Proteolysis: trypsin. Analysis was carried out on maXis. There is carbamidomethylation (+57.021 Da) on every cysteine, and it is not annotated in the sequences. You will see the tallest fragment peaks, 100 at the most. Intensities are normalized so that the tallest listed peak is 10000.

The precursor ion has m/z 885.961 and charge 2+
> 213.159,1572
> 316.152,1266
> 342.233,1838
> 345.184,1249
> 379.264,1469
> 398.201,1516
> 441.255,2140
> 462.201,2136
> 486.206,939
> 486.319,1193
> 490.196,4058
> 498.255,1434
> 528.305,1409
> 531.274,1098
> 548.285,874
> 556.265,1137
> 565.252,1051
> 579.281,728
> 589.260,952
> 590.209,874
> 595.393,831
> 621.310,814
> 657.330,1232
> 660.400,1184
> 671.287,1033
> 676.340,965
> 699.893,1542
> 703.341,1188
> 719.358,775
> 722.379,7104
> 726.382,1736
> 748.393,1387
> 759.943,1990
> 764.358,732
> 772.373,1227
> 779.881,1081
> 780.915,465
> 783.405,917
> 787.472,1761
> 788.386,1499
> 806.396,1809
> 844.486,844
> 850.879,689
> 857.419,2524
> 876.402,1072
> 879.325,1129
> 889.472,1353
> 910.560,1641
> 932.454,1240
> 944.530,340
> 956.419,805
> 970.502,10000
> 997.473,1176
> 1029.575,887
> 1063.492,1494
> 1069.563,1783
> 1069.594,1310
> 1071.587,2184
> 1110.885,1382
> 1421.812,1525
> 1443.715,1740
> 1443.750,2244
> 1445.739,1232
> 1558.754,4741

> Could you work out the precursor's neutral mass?
(m/z − 1.00728) × 2 = 1769.907 Da.

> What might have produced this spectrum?
VIDPNYVLMVADFFK
Confidence: secure

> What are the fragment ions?
441.255,y(3)
726.382,y(6)
857.419,y(7)
970.502,y(8)
1069.563,y(9)
1443.750,y(12)
722.379,y(12)(2+)
1558.754,y(13)
779.881,y(13)(2+)
213.159,b(2)
783.405,b(7)-H2O